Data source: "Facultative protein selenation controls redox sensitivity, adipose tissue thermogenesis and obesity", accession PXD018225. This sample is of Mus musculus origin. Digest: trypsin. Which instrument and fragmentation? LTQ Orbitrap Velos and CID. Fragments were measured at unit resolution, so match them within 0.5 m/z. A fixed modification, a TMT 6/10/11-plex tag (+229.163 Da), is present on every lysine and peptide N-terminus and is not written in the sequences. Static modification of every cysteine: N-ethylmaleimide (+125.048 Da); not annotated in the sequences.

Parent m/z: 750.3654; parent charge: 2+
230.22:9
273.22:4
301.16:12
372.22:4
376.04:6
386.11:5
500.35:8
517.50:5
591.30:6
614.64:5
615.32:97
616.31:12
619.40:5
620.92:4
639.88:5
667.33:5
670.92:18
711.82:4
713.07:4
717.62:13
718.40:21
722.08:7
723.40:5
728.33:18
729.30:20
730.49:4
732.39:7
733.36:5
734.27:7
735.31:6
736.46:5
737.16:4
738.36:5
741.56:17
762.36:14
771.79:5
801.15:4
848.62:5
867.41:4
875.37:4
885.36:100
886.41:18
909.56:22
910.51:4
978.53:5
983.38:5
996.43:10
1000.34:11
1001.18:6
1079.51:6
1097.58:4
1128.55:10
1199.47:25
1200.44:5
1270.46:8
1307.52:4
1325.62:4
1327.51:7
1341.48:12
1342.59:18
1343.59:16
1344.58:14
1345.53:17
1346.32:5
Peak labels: 273.22 a1+ | 301.16 b1+ | 372.22 b2+ | 386.11 y2-NH3+ | 500.35 b3+ | 591.30 y4+ | 615.32 b4+ | 616.31 b4+ isotope | 738.36 y5+ | 741.56 prec-H2O++ | 762.36 b5+ | 867.41 y6-H2O+ | 885.36 y6+ | 886.41 y6+ isotope | 909.56 b6+ | 910.51 b6+ isotope | 978.53 b7-H2O+ | 983.38 y7-NH3+ | 996.43 b7+ | 1000.34 y7+ | 1001.18 y7+ isotope | 1079.51 b8-H2O+ | 1097.58 b8+ | 1128.55 y8+ | 1199.47 y9+ | 1200.44 y9+ isotope | 1307.52 b9-H2O+ | 1325.62 b9+
Top candidate: AAQDFFSTCR
Conf.: 99%
Modified residues: only the fixed ones | Elemental formula: C63[13C]4H99N16[15N]O20S | Calculated monoisotopic mass: 1498.7078 Da | Share of listed intensity explained: 58% | Cleavages seen: 9 of 9 | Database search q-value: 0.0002 | Species: Mus musculus | Neutral mass: 1498.716 Da